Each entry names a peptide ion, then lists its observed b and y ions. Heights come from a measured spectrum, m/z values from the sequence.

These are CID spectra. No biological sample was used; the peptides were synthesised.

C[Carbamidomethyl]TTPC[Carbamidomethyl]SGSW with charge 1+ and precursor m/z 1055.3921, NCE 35
349.1506|1 "y3"
363.1333|1 "b3"
436.1827|1 "y4"
460.1860|1 "b4"
596.2133|2 "y5"
620.2167|4 "b5"
693.2661|100 "y6"
707.2487|4 "b6"
764.2702|3 "b7"
794.3138|19 "y7"
851.3022|13 "b8"
895.3615|1 "y8"

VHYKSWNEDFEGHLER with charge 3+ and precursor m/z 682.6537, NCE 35
209.1264|1 "y3^2+"
237.1346|11 "b2"
277.6559|2 "y4^2+"
304.1616|3 "y2"
306.1666|2 "y5^2+"
308.1661|1 "b5^2+"
370.6879|2 "y6^2+"
400.1979|9 "b3"
401.2057|2 "b6^2+"
417.2456|5 "y3"
444.2221|9 "y7^2+"
458.2272|1 "b7^2+"
501.7356|5 "y8^2+"
522.7485|2 "b8^2+"
528.2929|3 "b4"
554.3045|8 "y4"
566.2569|2 "y9^2+"
580.2620|7 "b9^2+"
611.3260|20 "y5"
615.3250|3 "b5"
623.2784|3 "y10^2+"
716.3180|4 "y11^2+"
718.3175|6 "b11^2+"
740.3686|10 "y6"
746.8282|2 "b12^2+"
759.8340|18 "y12^2+"
801.4042|3 "b6"
815.3577|6 "b13^2+"
823.8815|17 "y13^2+"
871.8997|5 "b14^2+"
887.4370|13 "y7"
905.4132|100 "y14^2+"
936.4210|10 "b15^2+"
973.9426|1 "y15^2+"
1002.4639|7 "y8"
1044.4897|3 "b8"
1131.5065|3 "y9"
1159.5167|4 "b9"
1245.5494|1 "y10"
1306.5851|1 "b10"
1431.6288|1 "y11"
1435.6277|1 "b11"
1492.6492|1 "b12"
1518.6608|1 "y12"

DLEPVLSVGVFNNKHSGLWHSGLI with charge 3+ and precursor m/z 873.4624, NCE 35
302.2074|1 "y3"
358.1609|2 "b3"
389.2395|1 "y4"
413.2345|1 "y7^2+"
441.7452|1 "y8^2+"
455.2137|1 "b4"
485.2613|1 "y9^2+"
526.2984|1 "y5"
553.7907|3 "y10^2+"
554.2820|3 "b5"
617.8382|2 "y11^2+"
667.3661|3 "b6"
674.8597|2 "y12^2+"
712.3777|2 "y6"
731.8811|1 "y13^2+"
754.3981|75 "b7"
805.4153|4 "y14^2+"
825.4359|4 "b15^2+"
825.4617|4 "y7"
853.4666|5 "b8"
882.4832|1 "y8"
883.4603|7 "y16^2+"
897.4626|1 "b17^2+"
932.9945|6 "y17^2+"
954.0047|1 "b18^2+"
969.5153|2 "y9"
976.5105|19 "y18^2+"
1009.5565|2 "b10"
1033.0525|13 "y19^2+"
1047.0443|2 "b19^2+"
1082.5867|6 "y20^2+"
1106.5741|1 "y10"
1115.5739|3 "b20^2+"
1131.1132|100 "y21^2+"
1156.6249|1 "b11"
1187.6006|1 "b22^2+"
1195.6344|12 "y22^2+"
1234.6691|1 "y11"
1244.1426|2 "b23^2+"
1270.6677|1 "b12"
1384.7107|1 "b13"
1765.9132|1 "y16"

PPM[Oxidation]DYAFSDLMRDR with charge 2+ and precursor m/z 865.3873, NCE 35
290.1459|4 "y2"
342.1482|3 "b3"
446.2470|2 "y3"
457.1751|50 "b4"
520.2531|3 "y8^2+"
577.2875|3 "y4"
620.2385|7 "b5"
637.3033|100 "y10^2+"
690.3716|74 "y5"
691.2756|35 "b6"
694.8168|9 "y11^2+"
720.8179|5 "b12^2+"
768.3345|31 "y12^2+"
778.3314|27 "b13^2+"
805.3985|10 "y6"
816.8609|49 "y13^2+"
838.3440|26 "b7"
892.4305|6 "y7"
925.3760|4 "b8"
1039.4989|5 "y8"
1040.4030|81 "b9"
1110.5360|5 "y9"
1153.4871|1 "b10"
1273.5994|62 "y10"
1284.5275|2 "b11"
1388.6263|2 "y11"
1440.6287|4 "b12"
1555.6555|58 "b13"
1632.7145|1 "y13"

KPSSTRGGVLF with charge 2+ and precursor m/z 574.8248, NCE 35
166.0863|2 "y1"
226.1550|19 "b2"
251.1370|1 "b5^2+"
279.1703|8 "y2"
313.1870|1 "b3"
329.1876|1 "b6^2+"
357.6983|3 "b7^2+"
375.2189|1 "y7^2+"
378.2387|1 "y3"
386.2090|1 "b8^2+"
400.2191|1 "b4"
418.7349|1 "y8^2+"
435.7432|15 "b9^2+"
462.2509|1 "y9^2+"
492.2816|100 "y5"
492.2853|100 "b10^2+"
501.2667|14 "b5"
510.7773|76 "y10^2+"
648.3828|3 "y6"
657.3679|3 "b6"
714.3893|1 "b7"
749.4304|6 "y7"
771.4108|1 "b8"
836.4625|13 "y8"
870.4792|9 "b9"
923.4945|44 "y9"
983.5632|6 "b10"
1020.5472|87 "y10"

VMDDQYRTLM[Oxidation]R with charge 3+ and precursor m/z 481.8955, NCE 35
175.1190|1 "y1"
218.1228|1 "y3^2+"
231.1162|4 "b2"
268.6467|1 "y4^2+"
322.1544|1 "y2"
346.1431|1 "b3"
346.6972|1 "y5^2+"
428.2289|1 "y6^2+"
435.2384|1 "y3"
454.7002|1 "b7^2+"
461.1701|1 "b4"
492.2582|2 "y7^2+"
505.2240|1 "b8^2+"
536.2861|1 "y4"
549.7717|3 "y8^2+"
561.7661|1 "b9^2+"
589.2286|1 "b5"
607.2852|100 "y9^2+"
635.2838|1 "b10^2+"
672.8054|18 "y10^2+"
692.3872|1 "y5"
752.2920|1 "b6"
908.3931|1 "b7"
1009.4407|1 "b8"
1122.5248|1 "b9"